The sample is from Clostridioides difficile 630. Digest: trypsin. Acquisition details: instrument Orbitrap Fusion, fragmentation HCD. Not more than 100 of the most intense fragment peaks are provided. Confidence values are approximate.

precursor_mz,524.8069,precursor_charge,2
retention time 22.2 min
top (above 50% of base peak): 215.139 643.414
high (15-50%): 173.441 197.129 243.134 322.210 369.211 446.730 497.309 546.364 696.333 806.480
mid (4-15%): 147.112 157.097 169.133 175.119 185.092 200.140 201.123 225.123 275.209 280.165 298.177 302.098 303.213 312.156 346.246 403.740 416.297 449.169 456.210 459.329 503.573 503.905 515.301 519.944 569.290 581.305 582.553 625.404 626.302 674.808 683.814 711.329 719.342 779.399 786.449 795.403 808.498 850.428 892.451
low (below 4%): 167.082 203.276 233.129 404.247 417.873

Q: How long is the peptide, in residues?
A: Peptide length = 9 residues.

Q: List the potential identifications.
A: ELYPSIAKK, probability 99%

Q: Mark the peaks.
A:
  147.112 y1
  157.097 internal PS-28
  167.082 internal PS-18
  185.092 internal PS
  200.140 internal AK
  201.123 internal SI
  215.139 a2
  225.123 b2-18
  243.134 b2
  275.209 y2
  280.165 internal PSI-18
  298.177 internal PSI
  322.210 y6^2
  346.246 y3
  369.211 internal PSIA
  403.740 y7^2
  459.329 y4
  497.309 internal PSIAK
  546.364 y5
  625.404 y6-18
  643.414 y6
  806.480 y7